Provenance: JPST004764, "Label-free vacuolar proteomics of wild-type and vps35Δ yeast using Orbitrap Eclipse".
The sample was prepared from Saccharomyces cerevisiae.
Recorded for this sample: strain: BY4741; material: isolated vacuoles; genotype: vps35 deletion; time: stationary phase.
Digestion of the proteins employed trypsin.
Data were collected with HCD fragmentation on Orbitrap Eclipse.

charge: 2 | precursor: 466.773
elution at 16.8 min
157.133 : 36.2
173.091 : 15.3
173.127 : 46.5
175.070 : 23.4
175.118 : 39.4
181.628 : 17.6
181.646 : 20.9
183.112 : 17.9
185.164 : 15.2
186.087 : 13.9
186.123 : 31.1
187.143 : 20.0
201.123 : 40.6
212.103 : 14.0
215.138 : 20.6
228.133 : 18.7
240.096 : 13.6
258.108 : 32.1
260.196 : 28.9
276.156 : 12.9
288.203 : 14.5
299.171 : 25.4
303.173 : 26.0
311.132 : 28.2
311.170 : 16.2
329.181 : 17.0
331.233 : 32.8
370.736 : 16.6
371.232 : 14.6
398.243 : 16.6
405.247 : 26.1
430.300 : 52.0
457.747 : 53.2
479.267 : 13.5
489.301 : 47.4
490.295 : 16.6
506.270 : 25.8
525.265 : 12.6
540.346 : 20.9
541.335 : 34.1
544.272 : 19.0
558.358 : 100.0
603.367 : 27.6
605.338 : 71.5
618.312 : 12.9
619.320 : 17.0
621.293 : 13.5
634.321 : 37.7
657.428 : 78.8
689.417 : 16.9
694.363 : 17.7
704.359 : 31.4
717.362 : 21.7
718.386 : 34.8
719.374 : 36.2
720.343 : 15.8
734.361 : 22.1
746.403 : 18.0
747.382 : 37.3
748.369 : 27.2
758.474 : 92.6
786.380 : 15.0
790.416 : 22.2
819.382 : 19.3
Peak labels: 260.196 y2 +IK, 331.233 y3 +A, 430.300 y4 +V, 558.358 y5 +Q, 657.428 y6 +V, 758.474 y7 +T, 175.070 b2 +SS, 541.335 y5-NH3, 370.736 y7-H2O++, 258.108 b3-H2O, 299.171 internal QVA, 311.170 internal TVQ-H2O, 329.181 internal TVQ
Proposed peptide: SSTVQVAIK
Confidence: confident
Other candidates: none close
Mods: none
Elemental formula: C40H73N11O14
Share of listed intensity explained: 31%
Backbone bonds with an ion: 6 of 8
Protein: Endoplasmic reticulum transmembrane protein 3 (YET3, Q07451)
Protein positions: 44-52
Taxon: Saccharomyces cerevisiae
Observed mass: 931.531 Da
Order not shown by the fragments: I8-K9